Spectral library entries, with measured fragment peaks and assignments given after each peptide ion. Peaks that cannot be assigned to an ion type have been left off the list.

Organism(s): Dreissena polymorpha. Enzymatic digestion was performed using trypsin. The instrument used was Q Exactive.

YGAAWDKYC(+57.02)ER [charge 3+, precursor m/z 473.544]
101.07 | 9 <internal GA-CO> / 129.07 | 7 <internal GA> / 136.08 | 100 <imm Y>
159.09 | 34 <imm W> / 175.12 | 15 <y1> / 193.10 | 6 <a2>
200.10 | 4 <internal GAA> / 221.09 | 12 <b2> / 302.11 | 5 <internal WD>
464.19 | 8 <y3> / 528.73 | 5 <y7++> / 627.25 | 20 <y4>
755.35 | 23 <y5> / 870.38 | 25 <y6> / 1056.45 | 6 <y7>
Estimated confidence: secure

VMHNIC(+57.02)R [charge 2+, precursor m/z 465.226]
72.08 | 22 <imm V> / 86.10 | 11 <imm L/I> / 104.05 | 9 <imm M>
110.07 | 100 <imm H> / 112.09 | 3 <imm R-NH3> / 133.04 | 2 <imm C(cam)>
158.09 | 2 <y1-NH3> / 175.12 | 19 <y1> / 203.12 | 34 <a2>
231.12 | 2 <b2> / 252.11 | 14 <internal HN> / 269.11 | 18 <internal MH>
318.12 | 10 <y2-NH3> / 335.15 | 9 <y2> / 341.66 | 3 <y5-NH3++>
350.17 | 92 <y5++> / 365.19 | 3 <internal HNI> / 368.17 | 7 <b3>
415.69 | 14 <y6++> / 448.23 | 20 <y3> / 545.25 | 9 <y4-NH3>
562.28 | 82 <y4> / 699.33 | 57 <y5> / 830.37 | 6 <y6>
Estimated confidence: secure

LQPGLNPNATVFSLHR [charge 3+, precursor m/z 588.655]
175.12 | 48 <y1> / 225.12 | 25 <b2-NH3> / 242.15 | 42 <b2>
268.17 | 29 <internal PGL> / 382.21 | 47 <internal PGLN> / 512.29 | 21 <y4>
659.36 | 52 <y5> / 859.47 | 31 <y7> / 930.51 | 27 <y8>
1141.61 | 100 <y10> / 1255.65 | 19 <y11>
Estimated confidence: secure

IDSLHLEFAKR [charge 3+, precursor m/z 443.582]
110.07 | 100 <imm H> / 120.08 | 4 <imm F> / 175.07 | 3 <internal DS-CO>
175.12 | 46 <y1> / 201.12 | 21 <a2> / 203.07 | 8 <internal DS>
223.15 | 15 <internal LH-CO> / 229.12 | 13 <b2> / 251.15 | 27 <internal LH>
286.19 | 3 <y2-NH3> / 303.21 | 3 <y2> / 320.17 | 8 <internal SLH-H2O>
338.18 | 14 <internal SLH> / 374.25 | 8 <y3> / 450.76 | 81 <y7++>
453.21 | 22 <internal DSLH> / 507.30 | 8 <y8++> / 521.32 | 25 <y4>
538.30 | 3 <a5> / 550.81 | 10 <y9++> / 566.30 | 8 <b5>
599.32 | 4 <y10-H2O++> / 599.82 | 8 <y10-NH3++> / 608.33 | 46 <y10++>
632.35 | 3 <y5-H2O> / 633.34 | 4 <y5-NH3> / 650.36 | 58 <y5>
746.42 | 4 <y6-NH3> / 763.45 | 91 <y6> / 900.50 | 33 <y7>
Estimated confidence: secure

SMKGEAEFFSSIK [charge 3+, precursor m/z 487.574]
102.06 | 14 <imm E> / 120.08 | 100 <imm F> / 129.10 | 29 <y1-H2O>
130.09 | 12 <y1-NH3> / 147.11 | 21 <y1> / 173.13 | 5 <internal SI-CO>
187.07 | 2 <internal GE> / 191.09 | 6 <a2> / 201.09 | 2 <internal EA>
201.12 | 4 <internal SI> / 260.20 | 8 <y2> / 267.15 | 6 <internal FF-CO>
295.14 | 6 <internal FF> / 347.23 | 6 <y3> / 386.20 | 7 <internal KGEA>
434.26 | 22 <y4> / 533.23 | 5 <b5> / 581.33 | 22 <y5>
604.27 | 8 <b6> / 728.40 | 11 <y6> / 733.32 | 7 <b7>
Estimated confidence: secure